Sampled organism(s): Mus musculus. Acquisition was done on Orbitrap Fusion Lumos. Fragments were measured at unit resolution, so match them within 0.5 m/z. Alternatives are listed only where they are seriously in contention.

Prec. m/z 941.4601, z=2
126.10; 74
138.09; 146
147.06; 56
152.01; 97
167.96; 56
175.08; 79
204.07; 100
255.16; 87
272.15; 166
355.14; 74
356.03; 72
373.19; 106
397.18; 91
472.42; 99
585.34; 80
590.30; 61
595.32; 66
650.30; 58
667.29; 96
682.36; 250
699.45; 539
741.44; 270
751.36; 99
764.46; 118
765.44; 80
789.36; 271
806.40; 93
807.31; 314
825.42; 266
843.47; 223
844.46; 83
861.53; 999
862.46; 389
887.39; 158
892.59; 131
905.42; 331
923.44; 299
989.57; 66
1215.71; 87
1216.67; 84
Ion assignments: no assignments
Peptide candidates: no peptide assigned
Observed mass: 1880.906 Da